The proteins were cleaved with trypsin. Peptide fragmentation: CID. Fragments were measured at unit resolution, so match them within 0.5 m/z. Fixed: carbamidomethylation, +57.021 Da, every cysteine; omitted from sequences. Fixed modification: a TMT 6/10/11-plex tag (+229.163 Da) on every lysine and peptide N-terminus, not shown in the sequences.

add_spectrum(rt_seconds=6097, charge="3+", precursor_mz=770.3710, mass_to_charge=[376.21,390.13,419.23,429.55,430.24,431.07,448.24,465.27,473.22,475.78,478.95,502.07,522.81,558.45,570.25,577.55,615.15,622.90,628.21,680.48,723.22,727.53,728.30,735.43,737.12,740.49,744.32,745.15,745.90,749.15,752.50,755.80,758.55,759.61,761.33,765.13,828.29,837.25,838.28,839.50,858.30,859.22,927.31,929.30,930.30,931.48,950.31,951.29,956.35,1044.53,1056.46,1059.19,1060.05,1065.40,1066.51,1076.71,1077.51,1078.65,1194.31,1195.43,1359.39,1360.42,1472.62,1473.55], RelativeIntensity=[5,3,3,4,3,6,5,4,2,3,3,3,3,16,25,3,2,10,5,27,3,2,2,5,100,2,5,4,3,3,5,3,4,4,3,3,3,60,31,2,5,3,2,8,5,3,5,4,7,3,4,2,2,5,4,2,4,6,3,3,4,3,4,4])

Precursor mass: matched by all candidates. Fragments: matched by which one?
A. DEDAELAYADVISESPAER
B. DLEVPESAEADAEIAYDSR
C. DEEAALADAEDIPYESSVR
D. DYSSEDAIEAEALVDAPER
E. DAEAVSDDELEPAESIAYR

C, i.e. DEEAALADAEDIPYESSVR. Ion types: b and y; matched: 1 for A, 0 for B, 15 for C, 1 for D and 0 for E.

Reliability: 0.99
Peaks accounted for:
448.24 y4
837.25 y7 +PYE
950.31 y8 +I
1065.40 y9 +D
1194.31 y10 +E
858.30 b6
929.30 b7 +A
558.45 b9^2 +DA
622.90 b10^2 +E
1359.39 b11 +D
680.48 b11^2
1472.62 b12 +I
737.12 b12^2
431.07 y4-17
723.22 y6-17
838.28 y7 iso1
859.22 b6 iso1
930.30 b7 iso1
1066.51 y9 iso1
1360.42 b11 iso1
1473.55 b12 iso1